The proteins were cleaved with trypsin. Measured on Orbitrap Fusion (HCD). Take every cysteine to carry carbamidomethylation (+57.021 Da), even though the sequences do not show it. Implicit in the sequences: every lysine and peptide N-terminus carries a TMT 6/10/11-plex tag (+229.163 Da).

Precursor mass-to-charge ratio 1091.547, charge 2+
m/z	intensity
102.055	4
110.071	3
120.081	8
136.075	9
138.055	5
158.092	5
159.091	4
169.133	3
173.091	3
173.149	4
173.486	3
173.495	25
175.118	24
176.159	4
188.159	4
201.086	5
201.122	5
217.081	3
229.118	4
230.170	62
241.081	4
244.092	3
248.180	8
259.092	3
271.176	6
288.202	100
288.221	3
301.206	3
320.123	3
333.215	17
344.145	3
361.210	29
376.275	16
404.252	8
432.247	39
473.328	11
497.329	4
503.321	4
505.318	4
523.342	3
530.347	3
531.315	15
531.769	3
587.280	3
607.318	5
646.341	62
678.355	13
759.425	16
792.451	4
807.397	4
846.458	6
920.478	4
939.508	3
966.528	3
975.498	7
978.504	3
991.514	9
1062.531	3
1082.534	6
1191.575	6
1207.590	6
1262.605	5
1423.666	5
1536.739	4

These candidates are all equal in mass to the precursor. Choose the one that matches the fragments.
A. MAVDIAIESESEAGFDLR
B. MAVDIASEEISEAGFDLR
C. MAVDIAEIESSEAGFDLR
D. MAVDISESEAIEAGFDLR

Choice D, MAVDISESEAIEAGFDLR.

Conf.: 0.99
Ion assignments:
mz,ion
288.202,y_2
646.341,b_4
230.170,intact tag
432.247,b_2
361.210,b_1
175.118,y_1
333.215,a_1
759.425,b_5
531.315,b_3
678.355,y_6
991.514,y_9
404.252,a_2
120.081,F immonium
975.498,b_7
271.176,y_2-NH3
1082.534,precursor-H2O++
846.458,b_6
1191.575,b_9
1207.590,y_11
1262.605,b_10
158.092,y_1-NH3
201.122,int IS
607.318,y_5
201.086,int EA
1423.666,y_13
807.397,y_7
503.321,a_3
1536.739,y_14
229.118,int DI
102.055,E immonium
920.478,y_8
320.123,int GFD
173.091,int EA-CO
1062.531,b_8
217.081,int SE